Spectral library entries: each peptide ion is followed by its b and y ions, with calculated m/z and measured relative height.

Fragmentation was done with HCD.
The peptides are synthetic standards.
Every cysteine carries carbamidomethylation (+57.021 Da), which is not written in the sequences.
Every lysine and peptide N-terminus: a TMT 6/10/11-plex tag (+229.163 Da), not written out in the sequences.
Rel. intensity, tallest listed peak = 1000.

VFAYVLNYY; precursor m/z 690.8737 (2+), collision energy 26
809.476 | 1000 <b5>
1036.603 | 550 <b7>
710.407 | 490 <b4>
922.560 | 420 <b6>
345.145 | 200 <y2>
547.344 | 100 <b3>
459.187 | 30 <y3>
182.081 | 20 <y1>
329.239 | 20 <b1>
476.307 | 20 <b2>
1199.666 | 20 <b8>
572.271 | 10 <y4>

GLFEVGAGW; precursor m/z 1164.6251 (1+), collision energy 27
676.387 | 1000 <b4>
775.455 | 990 <b5>
903.514 | 530 <b7>
832.477 | 430 <b6>
547.344 | 370 <b3>
400.276 | 360 <b2>
960.535 | 290 <b8>
287.192 | 120 <b1>
489.246 | 60 <y5>

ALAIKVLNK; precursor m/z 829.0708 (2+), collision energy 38
485.328 | 1000 <b3>
301.207 | 830 <b1>
414.291 | 720 <b2>
955.670 | 630 <b5>
598.413 | 540 <b4>
376.276 | 530 <y1>
490.319 | 510 <y2>
603.403 | 510 <y3>
702.471 | 470 <y4>
1059.729 | 430 <y5>
1054.739 | 400 <b6>
678.971 | 340 <y8^2+>
1172.813 | 240 <y6>
1243.850 | 230 <y7>
622.429 | 210 <y7^2+>
1167.823 | 200 <b7>
586.910 | 190 <y6^2+>
530.368 | 170 <y5^2+>
478.339 | 160 <b5^2+>
527.873 | 160 <b6^2+>
641.437 | 160 <b8^2+>
1356.934 | 150 <y8>
584.415 | 110 <b7^2+>

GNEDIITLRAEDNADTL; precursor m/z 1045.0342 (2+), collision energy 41
645.304 | 1000 <b4>
758.388 | 440 <b5>
871.472 | 260 <b6>
778.910 | 160 <b12^2+>
287.192 | 140 <b1>
530.277 | 130 <b3>
972.520 | 130 <b7>
401.235 | 110 <b2>
928.963 | 90 <b15^2+>
1331.680 | 60 <y12>
721.396 | 50 <b11^2+>
1444.764 | 50 <y13>
233.150 | 40 <y2>
1085.604 | 40 <b8>
621.356 | 30 <b9^2+>
835.931 | 30 <b13^2+>
1218.596 | 30 <y11>

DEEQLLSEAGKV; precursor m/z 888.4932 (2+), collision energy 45
345.197 | 1000 <b1>
731.341 | 960 <b4>
603.282 | 820 <b3>
474.240 | 650 <b2>
844.425 | 360 <b5>
532.366 | 230 <y3>
603.403 | 210 <y4>
475.344 | 120 <y2>
819.477 | 120 <y6>
957.509 | 110 <b6>
932.561 | 70 <y7>
1044.541 | 60 <b7>
1173.584 | 30 <b8>
1244.621 | 10 <b9>

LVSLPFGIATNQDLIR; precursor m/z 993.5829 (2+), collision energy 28
642.439 | 1000 <b4>
1344.727 | 960 <y12>
442.323 | 440 <b2>
529.355 | 410 <b3>
343.254 | 370 <b1>
401.287 | 270 <y3>
1544.843 | 170 <y14>
175.119 | 130 <y1>
930.500 | 130 <y8>
1056.666 | 100 <b8>
1100.606 | 90 <y10>
1643.911 | 90 <y15>
886.560 | 80 <b6>
1457.811 | 80 <y13>
1585.879 | 60 <b13>
672.867 | 50 <y12^2+>
859.463 | 50 <y7>
943.581 | 50 <b7>
1127.703 | 50 <b9>
516.314 | 30 <y4>
758.416 | 30 <y6>
1043.584 | 30 <y9>
288.203 | 20 <y2>
729.409 | 20 <y13^2+>
739.492 | 20 <b5>
1228.750 | 20 <b10>
1342.793 | 20 <b11>
1812.047 | 20 <b15>
644.373 | 10 <y5>